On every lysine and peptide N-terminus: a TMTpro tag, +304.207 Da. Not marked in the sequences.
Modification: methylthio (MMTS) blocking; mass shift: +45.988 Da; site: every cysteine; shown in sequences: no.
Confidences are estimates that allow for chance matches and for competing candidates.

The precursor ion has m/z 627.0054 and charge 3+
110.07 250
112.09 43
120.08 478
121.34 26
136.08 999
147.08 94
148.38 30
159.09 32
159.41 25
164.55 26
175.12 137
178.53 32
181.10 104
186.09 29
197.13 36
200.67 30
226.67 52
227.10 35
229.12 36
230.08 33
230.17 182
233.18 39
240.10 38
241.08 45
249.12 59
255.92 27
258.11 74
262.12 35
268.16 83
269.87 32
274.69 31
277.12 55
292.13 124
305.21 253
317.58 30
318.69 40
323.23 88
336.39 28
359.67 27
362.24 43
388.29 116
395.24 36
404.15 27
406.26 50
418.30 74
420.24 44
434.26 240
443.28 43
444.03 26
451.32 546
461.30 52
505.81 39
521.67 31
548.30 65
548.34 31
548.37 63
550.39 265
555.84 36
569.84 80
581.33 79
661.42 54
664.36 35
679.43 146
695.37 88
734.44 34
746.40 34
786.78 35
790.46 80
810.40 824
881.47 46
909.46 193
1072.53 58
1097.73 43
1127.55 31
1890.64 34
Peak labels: y1 451.32, y2 550.39, y3 679.43, b1 434.26, b2 581.33, b3 695.37, b4 810.40, b5 909.46, b6 1072.53, y3-H2O 661.42, y4-NH3 790.46, y4-H2O(2+) 395.24, a1 406.26, a5 881.47, internal EV 229.12, internal ND 230.08, internal QE-H2O 240.10, internal QE 258.11, internal FN 262.12, internal YQ 292.13, immonium F 120.08, immonium Y 136.08, cleaved tag 305.21
First choice: EFNDVYQEVK
Reliability: firm, 99%
Modified residues: only the fixed ones
Molecular formula: C73[13C]14H133N15[15N]4O26
Monoisotopic mass: 1878.0020 Da
Share of listed intensity explained: 63%
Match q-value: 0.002
Precursor neutral mass: 1877.994 Da
Specificity: one end was not made by the enzyme

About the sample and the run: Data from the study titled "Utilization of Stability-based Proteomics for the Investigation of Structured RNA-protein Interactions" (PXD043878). The material is from Homo sapiens. Conditions of this sample: strain: LNCaP; material: nuclear lysate. Enzyme used for proteolysis: trypsin. Fragmentation was carried out by HCD, with Orbitrap Exploris 480 as the instrument.